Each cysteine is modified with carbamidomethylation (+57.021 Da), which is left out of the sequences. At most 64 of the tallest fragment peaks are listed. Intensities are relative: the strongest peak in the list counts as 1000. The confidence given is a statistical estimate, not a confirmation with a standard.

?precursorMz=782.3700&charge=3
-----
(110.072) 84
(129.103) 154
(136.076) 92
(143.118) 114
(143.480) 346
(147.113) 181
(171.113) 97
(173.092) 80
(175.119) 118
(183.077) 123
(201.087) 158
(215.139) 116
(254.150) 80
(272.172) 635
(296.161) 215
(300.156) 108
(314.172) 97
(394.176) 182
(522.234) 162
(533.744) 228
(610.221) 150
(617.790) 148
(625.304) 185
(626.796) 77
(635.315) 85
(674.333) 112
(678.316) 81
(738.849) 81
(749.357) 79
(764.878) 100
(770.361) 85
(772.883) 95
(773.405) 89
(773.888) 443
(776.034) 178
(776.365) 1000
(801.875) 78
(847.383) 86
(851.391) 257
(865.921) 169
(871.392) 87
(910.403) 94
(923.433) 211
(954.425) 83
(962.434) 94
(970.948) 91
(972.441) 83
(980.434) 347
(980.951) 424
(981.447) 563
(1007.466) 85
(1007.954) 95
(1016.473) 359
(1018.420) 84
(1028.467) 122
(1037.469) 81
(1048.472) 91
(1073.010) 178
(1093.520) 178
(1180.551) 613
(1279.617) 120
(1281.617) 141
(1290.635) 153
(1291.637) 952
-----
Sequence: no reliable match
Observed mass: 2344.088 Da

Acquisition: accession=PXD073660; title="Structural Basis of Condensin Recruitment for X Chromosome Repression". Sample organism: Caenorhabditis elegans. The sample: treatment: BS3 cross-linking; dose: 0.5 mM BS3; extract: in-gel trypsin digest of cross-linked bands. The proteins had been digested by trypsin. Acquisition was done on Orbitrap Ascend.